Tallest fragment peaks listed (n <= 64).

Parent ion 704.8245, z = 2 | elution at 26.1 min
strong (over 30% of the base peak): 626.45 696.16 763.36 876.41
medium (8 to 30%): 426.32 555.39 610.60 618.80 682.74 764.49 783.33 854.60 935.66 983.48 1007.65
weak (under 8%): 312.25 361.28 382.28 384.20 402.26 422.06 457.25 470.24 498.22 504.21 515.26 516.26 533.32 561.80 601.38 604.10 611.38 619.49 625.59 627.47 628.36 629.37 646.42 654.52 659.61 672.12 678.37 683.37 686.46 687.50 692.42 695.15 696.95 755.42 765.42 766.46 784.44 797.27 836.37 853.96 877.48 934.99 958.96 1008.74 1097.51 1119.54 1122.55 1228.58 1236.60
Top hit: TANDMIHAENMR[+6.0201]
Certainty: firm, 99%
Modified residues: a heavy SILAC label on R12 | Formula: C49[13C]6H91N19O20S2 | Monoisotopic mass: 1407.6330 Da | Precursor mass error: +1.0 ppm | Explained intensity: 72% | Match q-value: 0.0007 | Protein: Moesin (Msn, P26041) | Protein positions: 539-550 | Neutral mass: 1407.634 Da
Labelled peaks:
312.25	y2+
384.20	b4-H2O+
402.26	b4+
426.32	y3+
515.26	b5-H2O+
533.32	b5+
555.39	y4+
618.80	y10++
626.45	y5+
627.47	y5+ M+1
628.36	b6-H2O+
629.37	b6-NH3+
646.42	b6+
696.16	p-H2O++
763.36	y6+
764.49	y6+ M+1
783.33	b7+
784.44	b7+ M+1
836.37	b8-H2O+
854.60	b8+
876.41	y7+
877.48	y7+ M+1
983.48	b9+
1007.65	y8+
1008.74	y8+ M+1
1097.51	b10+
1122.55	y9+
1228.58	b11+
1236.60	y10+

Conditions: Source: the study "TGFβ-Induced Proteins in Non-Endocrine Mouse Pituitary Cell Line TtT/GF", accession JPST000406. organism=Mus musculus. Sample details: strain: TtT/GF; material: cultured cells; silac mix: vehicle (light) and TGFβ (heavy); fraction: fraction 8. Enzyme: trypsin. Source instrument: LTQ Orbitrap. Low-resolution MS/MS; allow 0.5 m/z on fragment masses.